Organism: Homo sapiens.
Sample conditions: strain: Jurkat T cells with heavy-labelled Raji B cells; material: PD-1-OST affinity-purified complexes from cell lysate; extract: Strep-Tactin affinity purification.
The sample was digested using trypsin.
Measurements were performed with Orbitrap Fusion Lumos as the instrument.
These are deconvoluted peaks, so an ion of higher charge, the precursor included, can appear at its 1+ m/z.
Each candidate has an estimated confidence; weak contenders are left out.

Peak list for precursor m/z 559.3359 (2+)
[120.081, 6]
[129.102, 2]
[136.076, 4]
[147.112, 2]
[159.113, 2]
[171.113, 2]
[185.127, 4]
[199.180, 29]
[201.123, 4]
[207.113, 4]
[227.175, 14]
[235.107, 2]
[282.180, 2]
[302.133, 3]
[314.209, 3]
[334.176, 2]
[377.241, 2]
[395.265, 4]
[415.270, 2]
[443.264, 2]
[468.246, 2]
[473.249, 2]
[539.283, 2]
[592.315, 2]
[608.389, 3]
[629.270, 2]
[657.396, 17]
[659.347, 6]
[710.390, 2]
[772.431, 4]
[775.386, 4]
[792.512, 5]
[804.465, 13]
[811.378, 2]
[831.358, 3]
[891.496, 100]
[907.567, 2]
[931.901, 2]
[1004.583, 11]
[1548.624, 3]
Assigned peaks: 120.08 = imm F | 136.08 = imm Y | 185.13 = y1 | 199.18 = a2 | 201.12 = internal LS | 207.11 = internal SF-CO | 227.18 = b2 | 235.11 = internal SF | 314.21 = b3 | 334.18 = internal SFV | 395.27 = y3 | 443.26 = b4-H2O | 657.40 = y5 | 804.47 = y6 | 891.50 = y7 | 1004.58 = y8
What it could be:
* ILSFVYPIR(+10) (firm)
Modifications: a heavy SILAC label on R9 | Precursor mass error: +0.1 ppm | Explained intensity: 77% | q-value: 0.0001 | Protein's organism: Homo sapiens | Measured neutral mass: 1116.657 Da | Order not fixed by the main ion series: V5-Y6, P7-I8